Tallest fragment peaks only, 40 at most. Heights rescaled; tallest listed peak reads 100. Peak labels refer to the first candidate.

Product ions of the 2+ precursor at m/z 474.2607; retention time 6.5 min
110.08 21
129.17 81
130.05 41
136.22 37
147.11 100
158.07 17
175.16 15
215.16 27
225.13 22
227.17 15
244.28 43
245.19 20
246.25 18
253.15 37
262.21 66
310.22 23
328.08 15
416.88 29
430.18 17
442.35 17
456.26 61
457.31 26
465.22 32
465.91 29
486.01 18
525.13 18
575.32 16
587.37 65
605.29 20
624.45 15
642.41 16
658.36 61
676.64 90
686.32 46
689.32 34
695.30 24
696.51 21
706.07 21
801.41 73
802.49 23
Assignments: y1 +R = 175.16, y2 +S = 262.21, y5 +LTV = 575.32, b5 = 587.37, b6 +V = 686.32, y1-NH3 = 158.07, b2-H2O = 227.17, prec-H2O 2+ = 465.22
Rank 1: EDKLTVSR
Confidence: fairly confident
Elemental formula: C39H70N12O15 | Precursor error: -1.6 ppm | Share of listed intensity explained: 20% | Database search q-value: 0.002 | Organism: Homo sapiens | Residues whose order the peaks leave open: E1-K3, L4-T5

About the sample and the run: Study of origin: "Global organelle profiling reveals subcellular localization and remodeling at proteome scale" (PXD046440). Species listed for the study: Homo sapiens and Human coronavirus OC43. Experimental condition: strain: HEK293; material: cells. For digestion, trypsin was used. Precursors were fragmented using HCD; instrument: Orbitrap Fusion Lumos. Fragment tolerance: 0.5 m/z.